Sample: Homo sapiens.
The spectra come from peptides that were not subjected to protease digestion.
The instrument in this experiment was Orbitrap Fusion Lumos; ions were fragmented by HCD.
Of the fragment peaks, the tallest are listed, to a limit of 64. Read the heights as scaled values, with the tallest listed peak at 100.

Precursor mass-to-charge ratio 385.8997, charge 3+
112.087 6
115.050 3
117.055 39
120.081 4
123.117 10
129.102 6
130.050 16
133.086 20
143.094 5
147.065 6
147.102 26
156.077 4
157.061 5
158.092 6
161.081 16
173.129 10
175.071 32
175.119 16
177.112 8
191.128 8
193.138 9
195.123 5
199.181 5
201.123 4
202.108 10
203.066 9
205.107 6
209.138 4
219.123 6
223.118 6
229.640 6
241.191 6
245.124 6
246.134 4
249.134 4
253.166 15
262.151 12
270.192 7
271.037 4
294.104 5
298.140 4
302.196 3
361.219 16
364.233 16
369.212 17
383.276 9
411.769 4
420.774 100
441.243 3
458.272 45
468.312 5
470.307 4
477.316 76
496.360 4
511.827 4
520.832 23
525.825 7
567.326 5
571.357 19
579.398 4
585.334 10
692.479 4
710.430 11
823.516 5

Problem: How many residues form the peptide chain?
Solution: The peptide has 10 residues.

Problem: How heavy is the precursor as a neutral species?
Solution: It comes to 1154.677 Da, via (m/z − 1.00728) × 3.

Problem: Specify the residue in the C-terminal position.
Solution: Arginine [R].

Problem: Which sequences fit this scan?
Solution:
#1 DSLLRLPVSR (confidence 99%)

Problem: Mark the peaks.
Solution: 112.087 imm. R-NH3, 158.092 y1-NH3, 173.129 internal SL-CO, 175.071 a2, 175.119 y1, 201.123 internal SL, 203.066 b2, 229.640 y4(2+), 245.124 y2-NH3, 262.151 y2, 270.192 internal LR, 298.140 b3-H2O, 361.219 y3, 364.233 y6(2+), 383.276 internal LLR, 411.769 y7-H2O(2+), 420.774 y7(2+), 441.243 y4-NH3, 458.272 y4, 468.312 y8-H2O(2+), 470.307 internal SLLR, 477.316 y8(2+), 496.360 internal LLRL, 511.827 y9-H2O(2+), 520.832 y9(2+), 567.326 b5-H2O, 571.357 y5, 585.334 b5, 710.430 y6-NH3, 823.516 y7-NH3

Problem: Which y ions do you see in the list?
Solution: y1, y2, y3, y4, y5, y6, y7, y8 and y9.

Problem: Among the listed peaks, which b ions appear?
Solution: b2 and b5.